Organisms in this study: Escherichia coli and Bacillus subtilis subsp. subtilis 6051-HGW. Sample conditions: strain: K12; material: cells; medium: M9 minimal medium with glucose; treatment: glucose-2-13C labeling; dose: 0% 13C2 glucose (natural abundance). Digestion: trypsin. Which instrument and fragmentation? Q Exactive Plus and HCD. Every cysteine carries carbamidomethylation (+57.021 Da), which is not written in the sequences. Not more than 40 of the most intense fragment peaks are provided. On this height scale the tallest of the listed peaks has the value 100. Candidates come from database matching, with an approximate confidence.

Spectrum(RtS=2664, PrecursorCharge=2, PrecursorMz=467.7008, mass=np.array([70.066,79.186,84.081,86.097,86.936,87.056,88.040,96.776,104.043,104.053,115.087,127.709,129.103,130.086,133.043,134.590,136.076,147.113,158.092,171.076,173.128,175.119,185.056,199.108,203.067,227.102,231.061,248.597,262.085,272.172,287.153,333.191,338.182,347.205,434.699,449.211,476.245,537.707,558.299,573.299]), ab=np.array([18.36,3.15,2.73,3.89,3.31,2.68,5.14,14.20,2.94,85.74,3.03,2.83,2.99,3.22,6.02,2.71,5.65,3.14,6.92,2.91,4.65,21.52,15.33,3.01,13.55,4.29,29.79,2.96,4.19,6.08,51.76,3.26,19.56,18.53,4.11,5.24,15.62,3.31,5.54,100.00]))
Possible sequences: {"DDMPEATR": "99%"}
Modified residues: none; Formula: C36H59N11O16S; Precursor error: +0.9 ppm; Explained intensity: 73%; Bond coverage: 5 of 7; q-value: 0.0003; Protein's organism: Escherichia coli; Neutral mass: 933.387 Da
Interpreted peaks:
70.07 immonium P
88.04 a1
104.05 immonium M
158.09 y1-NH3
175.12 y1
199.11 internal PE-CO
203.07 a2
227.10 internal PE
231.06 b2
287.15 y5(2+)
347.21 y3
476.25 y4
573.30 y5